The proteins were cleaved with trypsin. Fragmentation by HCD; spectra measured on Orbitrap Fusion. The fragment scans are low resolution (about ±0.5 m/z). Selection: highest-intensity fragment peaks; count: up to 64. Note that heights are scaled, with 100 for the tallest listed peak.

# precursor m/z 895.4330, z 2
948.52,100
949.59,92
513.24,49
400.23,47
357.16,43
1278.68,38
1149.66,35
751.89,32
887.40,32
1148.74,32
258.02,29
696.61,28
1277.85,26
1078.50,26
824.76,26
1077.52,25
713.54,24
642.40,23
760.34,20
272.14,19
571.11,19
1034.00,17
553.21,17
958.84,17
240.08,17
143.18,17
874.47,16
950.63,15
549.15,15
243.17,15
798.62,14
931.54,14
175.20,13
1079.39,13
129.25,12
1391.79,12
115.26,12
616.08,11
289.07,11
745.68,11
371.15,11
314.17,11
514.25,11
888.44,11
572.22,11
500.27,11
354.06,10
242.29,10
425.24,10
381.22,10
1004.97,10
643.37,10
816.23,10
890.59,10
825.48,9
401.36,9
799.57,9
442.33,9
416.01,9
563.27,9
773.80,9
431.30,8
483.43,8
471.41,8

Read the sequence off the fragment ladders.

The precursor sits at m/z 895.4330 with charge 2+, so the neutral mass is 1788.851 Da.

Beginning at water plus a proton (19.018), read the y ions from the C-terminus:
y1 175.20: +156.18 = R
y3 431.30: +256.10 = perhaps K/Q + K/Q
y? 948.52: +517.22 = residues left unassigned
y? 1077.52: +129.00 = E
y? 1148.74: +71.22 = A
Whole peptide (MH+) minus the last y ion: 641.12 = residues left unassigned

Reading the b ions from the N-terminus, with a proton (1.007) as the start:
b? 143.18: +142.17 = perhaps A + A
b? 272.14: +128.96 = E
b? 400.23: +128.09 = K/Q
b? 513.24: +113.01 = L/I
b? 642.40: +129.16 = E

What the steps support is <gap 142.17>E(K/Q)LEAE<gap 517.22><gap 256.10>R; they leave the rest open. Each L may be isoleucine.

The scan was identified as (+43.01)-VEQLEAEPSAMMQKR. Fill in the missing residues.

142.17 = (+43.01)-V (calculated 142.074)
517.22 = PSAMM (calculated 517.203)
256.10 = QK (calculated 256.154)
Calculated mass 1788.850 Da; observed 1788.851 Da.

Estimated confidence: 85%
Fragment ions: 175.20 y1, 431.30 y3, 948.52 y8, 1077.52 y9, 1148.74 y10, 143.18 b1, 272.14 b2, 400.23 b3, 513.24 b4, 642.40 b5, 931.54 y8-NH3, 825.48 b7-NH3, 115.26 a1, 887.40 parent-NH3++, 401.36 b3 isotope, 514.25 b4 isotope, 643.37 b5 isotope